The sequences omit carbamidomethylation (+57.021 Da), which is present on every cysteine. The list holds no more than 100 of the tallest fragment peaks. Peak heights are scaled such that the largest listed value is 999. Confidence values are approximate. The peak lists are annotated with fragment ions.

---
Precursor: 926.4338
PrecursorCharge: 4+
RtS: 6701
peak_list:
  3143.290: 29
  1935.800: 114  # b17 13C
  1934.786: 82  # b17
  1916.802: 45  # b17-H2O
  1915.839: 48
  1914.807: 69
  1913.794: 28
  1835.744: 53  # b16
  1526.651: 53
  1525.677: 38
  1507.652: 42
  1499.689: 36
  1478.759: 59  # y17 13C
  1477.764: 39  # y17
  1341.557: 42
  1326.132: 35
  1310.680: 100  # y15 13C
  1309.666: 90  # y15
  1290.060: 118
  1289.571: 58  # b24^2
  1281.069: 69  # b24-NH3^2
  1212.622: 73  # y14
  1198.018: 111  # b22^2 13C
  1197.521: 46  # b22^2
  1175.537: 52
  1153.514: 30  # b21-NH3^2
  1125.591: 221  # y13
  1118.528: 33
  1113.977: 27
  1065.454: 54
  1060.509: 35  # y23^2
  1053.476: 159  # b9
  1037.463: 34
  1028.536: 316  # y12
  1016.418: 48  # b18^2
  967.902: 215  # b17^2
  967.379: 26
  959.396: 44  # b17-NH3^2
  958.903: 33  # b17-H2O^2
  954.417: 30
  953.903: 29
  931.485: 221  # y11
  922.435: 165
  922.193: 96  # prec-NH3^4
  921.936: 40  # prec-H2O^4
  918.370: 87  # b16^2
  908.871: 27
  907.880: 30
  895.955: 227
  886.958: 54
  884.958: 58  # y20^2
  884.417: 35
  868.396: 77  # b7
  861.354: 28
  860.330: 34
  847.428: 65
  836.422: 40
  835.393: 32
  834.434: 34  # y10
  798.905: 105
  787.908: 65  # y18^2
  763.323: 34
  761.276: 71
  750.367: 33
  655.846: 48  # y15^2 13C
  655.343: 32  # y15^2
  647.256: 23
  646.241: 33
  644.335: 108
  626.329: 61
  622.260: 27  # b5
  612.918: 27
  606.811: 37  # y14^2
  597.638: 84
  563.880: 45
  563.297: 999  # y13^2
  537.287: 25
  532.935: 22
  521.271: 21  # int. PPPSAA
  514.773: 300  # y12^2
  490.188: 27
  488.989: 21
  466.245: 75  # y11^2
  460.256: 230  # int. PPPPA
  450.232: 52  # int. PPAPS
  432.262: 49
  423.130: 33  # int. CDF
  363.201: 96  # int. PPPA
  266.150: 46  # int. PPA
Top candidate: FAKCDFVGQPGFNDDDVPPPPAPSPPPSAASAAASAK, carrying a sodium ion in place of a proton (+21.982 Da) at an undetermined site
ID confidence: tentative, 40%
Measured neutral mass: 3701.706 Da

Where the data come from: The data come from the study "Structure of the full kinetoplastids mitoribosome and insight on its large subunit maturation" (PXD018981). Species listed for the study: Leishmania tarentolae and Trypanosoma cruzi cruzi. Proteolysis: trypsin. Mass spectrometer used: Q Exactive.